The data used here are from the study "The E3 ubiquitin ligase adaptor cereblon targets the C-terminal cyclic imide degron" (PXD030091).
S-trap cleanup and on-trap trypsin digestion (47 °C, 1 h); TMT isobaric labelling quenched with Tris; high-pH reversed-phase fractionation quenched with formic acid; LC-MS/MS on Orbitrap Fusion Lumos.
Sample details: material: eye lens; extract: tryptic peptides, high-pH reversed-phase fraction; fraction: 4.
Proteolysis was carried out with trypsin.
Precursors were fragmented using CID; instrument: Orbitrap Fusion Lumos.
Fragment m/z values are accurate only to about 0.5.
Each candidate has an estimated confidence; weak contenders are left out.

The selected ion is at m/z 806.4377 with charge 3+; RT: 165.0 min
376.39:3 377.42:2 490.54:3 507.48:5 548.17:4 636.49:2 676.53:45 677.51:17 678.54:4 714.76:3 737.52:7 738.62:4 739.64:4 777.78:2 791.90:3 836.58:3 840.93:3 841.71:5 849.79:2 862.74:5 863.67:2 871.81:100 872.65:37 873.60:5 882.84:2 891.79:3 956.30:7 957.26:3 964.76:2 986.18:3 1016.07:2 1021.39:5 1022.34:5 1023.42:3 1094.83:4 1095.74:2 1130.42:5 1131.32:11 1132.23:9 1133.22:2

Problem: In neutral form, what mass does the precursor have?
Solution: The expression (m/z − 1.00728) × 3 evaluates to 2416.291 Da.

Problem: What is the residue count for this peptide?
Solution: The peptide has 16 residues.

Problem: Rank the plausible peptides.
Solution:
#1 (tmt)-FLADFRDLTSWVTEMK(tmt): firm, 99%

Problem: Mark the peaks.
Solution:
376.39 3 y1
377.42 2 unassigned
490.54 3 unassigned
507.48 5 y2
548.17 4 unassigned
636.49 2 y3
676.53 45 b4
677.51 17 b4 isotope
678.54 4 unassigned
714.76 3 unassigned
737.52 7 y4
738.62 4 y4 isotope
739.64 4 unassigned
777.78 2 unassigned
791.90 3 unassigned
836.58 3 y5
840.93 3 unassigned
841.71 5 unassigned
849.79 2 unassigned
862.74 5 unassigned
863.67 2 unassigned
871.81 100 y12 2+
872.65 37 unassigned
873.60 5 unassigned
882.84 2 unassigned
891.79 3 b13 2+
956.30 7 unassigned
957.26 3 unassigned
964.76 2 y14 2+
986.18 3 unassigned
1016.07 2 unassigned
1021.39 5 unassigned
1022.34 5 unassigned
1023.42 3 unassigned
1094.83 4 b7
1095.74 2 b7 isotope
1130.42 5 unassigned
1131.32 11 unassigned
1132.23 9 unassigned
1133.22 2 unassigned

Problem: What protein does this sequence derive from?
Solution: Spectrin alpha chain, non-erythrocytic 1 (SPTAN1, Q13813, Homo sapiens), residues 366 to 381; number of other genes with the same peptide: 1.

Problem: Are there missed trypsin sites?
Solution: 1; cleavage was missed after R6.

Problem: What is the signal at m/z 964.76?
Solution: For m/z 964.76, the assignment is y14 2+: the last 14 residues (ADFRDLTSWVTEMK), charge 2+.

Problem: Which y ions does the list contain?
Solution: y1, y2, y3, y4, y5, y12 and y14.